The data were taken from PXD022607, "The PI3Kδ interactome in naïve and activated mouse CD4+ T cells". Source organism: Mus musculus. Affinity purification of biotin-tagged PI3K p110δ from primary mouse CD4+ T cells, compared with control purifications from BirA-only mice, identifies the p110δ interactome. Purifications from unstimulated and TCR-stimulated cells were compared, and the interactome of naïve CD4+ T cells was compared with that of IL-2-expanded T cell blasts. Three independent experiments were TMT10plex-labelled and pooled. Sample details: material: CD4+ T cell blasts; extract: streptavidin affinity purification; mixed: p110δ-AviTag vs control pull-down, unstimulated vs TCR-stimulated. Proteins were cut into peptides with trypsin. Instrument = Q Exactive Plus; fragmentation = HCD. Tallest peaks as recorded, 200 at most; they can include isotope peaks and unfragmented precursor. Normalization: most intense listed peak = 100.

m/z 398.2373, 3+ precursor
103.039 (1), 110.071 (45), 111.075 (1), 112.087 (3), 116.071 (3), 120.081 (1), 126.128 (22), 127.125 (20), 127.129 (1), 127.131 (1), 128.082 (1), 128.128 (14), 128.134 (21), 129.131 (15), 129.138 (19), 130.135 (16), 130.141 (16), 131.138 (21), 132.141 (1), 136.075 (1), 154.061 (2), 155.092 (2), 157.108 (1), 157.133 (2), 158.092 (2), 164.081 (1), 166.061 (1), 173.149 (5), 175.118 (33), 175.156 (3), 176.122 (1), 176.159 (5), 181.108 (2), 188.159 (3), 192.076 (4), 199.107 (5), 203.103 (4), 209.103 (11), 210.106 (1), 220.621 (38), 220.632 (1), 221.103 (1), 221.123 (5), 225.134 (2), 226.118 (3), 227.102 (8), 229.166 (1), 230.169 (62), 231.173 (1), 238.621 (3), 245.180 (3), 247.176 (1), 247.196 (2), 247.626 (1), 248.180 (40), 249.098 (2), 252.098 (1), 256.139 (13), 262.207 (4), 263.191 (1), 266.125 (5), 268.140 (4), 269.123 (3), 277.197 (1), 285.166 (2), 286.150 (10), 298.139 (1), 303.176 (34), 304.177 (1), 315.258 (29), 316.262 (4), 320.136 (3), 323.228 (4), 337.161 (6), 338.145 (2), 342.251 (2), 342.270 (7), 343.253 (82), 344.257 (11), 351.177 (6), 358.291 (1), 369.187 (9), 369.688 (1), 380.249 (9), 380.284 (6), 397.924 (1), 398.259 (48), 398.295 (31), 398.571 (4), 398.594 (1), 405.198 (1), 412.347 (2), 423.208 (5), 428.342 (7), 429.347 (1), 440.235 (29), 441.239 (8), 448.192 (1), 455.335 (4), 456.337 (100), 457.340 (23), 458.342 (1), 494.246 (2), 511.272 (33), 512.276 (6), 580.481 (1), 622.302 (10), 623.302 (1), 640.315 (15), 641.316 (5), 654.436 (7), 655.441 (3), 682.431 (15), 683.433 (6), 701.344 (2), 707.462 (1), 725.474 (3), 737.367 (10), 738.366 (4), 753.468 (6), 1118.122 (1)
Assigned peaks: 110.071 immonium H | 111.075 immonium H isotope | 112.087 immonium R-NH3 | 126.128 tag reporter | 127.125 tag reporter | 127.129 tag reporter | 127.131 tag reporter | 128.128 tag reporter | 128.134 tag reporter | 129.131 tag reporter | 129.138 tag reporter | 130.135 tag reporter | 130.141 tag reporter | 131.138 tag reporter | 132.141 tag reporter isotope | 157.108 y1-H2O | 158.092 y1-NH3 | 175.118 y1 | 176.122 y1 isotope | 181.108 internal-AH-CO | 199.107 internal-PE-CO | 209.103 internal-AH | 210.106 internal-AH isotope | 220.621 y3++ | 221.123 y3++ isotope | 227.102 internal-PE | 230.169 cleaved tag | 231.173 cleaved tag isotope | 247.626 y4-NH3++ | 256.139 y4++ | 266.125 internal-HQ | 285.166 y2-H2O | 286.150 y2-NH3 | 298.139 internal-PEA | 303.176 y2 | 304.177 y2 isotope | 315.258 a1 | 316.262 a1 isotope | 320.136 internal-EAH-H2O | 337.161 internal-AHQ | 338.145 internal-EAH | 343.253 b1 | 344.257 b1 isotope | 369.187 y6++ | 369.688 y6++ isotope | 423.208 y3-NH3 | 428.342 a2 | 429.347 a2 isotope | 440.235 y3 | 441.239 y3 isotope | 456.337 b2 | 457.340 b2 isotope | 458.342 b2 2nd isotope | 494.246 y4-NH3 | 511.272 y4 | 512.276 y4 isotope | 622.302 y5-H2O | 623.302 y5-H2O isotope | 640.315 y5 | 641.316 y5 isotope | 654.436 a4 | 655.441 a4 isotope | 682.431 b4 | 683.433 b4 isotope | 725.474 a5 | 737.367 y6 | 738.366 y6 isotope | 753.468 b5
Matches:
  [TMT6plex]-ILPEAHQR [0.99]
Calculated monoisotopic mass: 1191.6927 Da; Error: -2.2 ppm; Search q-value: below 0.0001; Measured neutral mass: 1191.690 Da; Order taken from the database: none